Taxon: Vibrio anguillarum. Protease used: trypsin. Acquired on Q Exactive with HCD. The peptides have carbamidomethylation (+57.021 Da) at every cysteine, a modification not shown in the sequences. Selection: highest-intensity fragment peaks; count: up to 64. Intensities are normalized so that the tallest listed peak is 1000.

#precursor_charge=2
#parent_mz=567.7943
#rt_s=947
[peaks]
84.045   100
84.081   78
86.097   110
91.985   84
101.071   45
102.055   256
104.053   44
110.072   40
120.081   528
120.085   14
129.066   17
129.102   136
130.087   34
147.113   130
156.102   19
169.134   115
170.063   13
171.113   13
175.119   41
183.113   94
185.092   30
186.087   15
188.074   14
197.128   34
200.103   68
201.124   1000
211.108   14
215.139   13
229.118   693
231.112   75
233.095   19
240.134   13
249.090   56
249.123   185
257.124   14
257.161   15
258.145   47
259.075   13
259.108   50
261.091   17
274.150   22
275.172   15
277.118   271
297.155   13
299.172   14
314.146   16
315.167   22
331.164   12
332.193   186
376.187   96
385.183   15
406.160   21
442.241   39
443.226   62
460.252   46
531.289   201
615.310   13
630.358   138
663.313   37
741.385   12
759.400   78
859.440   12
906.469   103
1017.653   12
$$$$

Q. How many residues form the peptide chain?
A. A total of 10 residues.

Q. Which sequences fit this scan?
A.
- VEFEVAQGQK	99%

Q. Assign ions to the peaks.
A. imm. E-H2O = 84.05 | imm. K-NH3 = 84.08 | imm. Q = 101.07 | imm. E = 102.06 | imm. F = 120.08 | y1-H2O+ = 129.10 | y1-NH3+ = 130.09 | y1+ = 147.11 | int(VA) = 171.11 | int(QG) = 186.09 | int(AQ) = 200.10 | a2+ = 201.12 | b2-H2O+ = 211.11 | b2+ = 229.12 | int(EF-CO) = 249.12 | int(AQG) = 257.12 | y2-H2O+ = 257.16 | y2-NH3+ = 258.15 | int(EF-H2O) = 259.11 | y2+ = 275.17 | int(EF) = 277.12 | int(VAQ) = 299.17 | int(QGQ) = 314.15 | y3-NH3+ = 315.17 | y3+ = 332.19 | b3+ = 376.19 | int(AQGQ) = 385.18 | int(EFE) = 406.16 | y4-H2O+ = 442.24 | y4-NH3+ = 443.23 | y4+ = 460.25 | y5+ = 531.29 | y6+ = 630.36 | y7-H2O+ = 741.39 | y7+ = 759.40 | y8+ = 906.47

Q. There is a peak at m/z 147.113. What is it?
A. mz=147.113; ion=y1+; description=the last residue (K), charge 1+

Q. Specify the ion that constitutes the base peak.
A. m/z 201.124 corresponds to a2+, i.e. the first 2 residues (VE), charge 1+, minus CO.

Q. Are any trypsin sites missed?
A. No site was missed.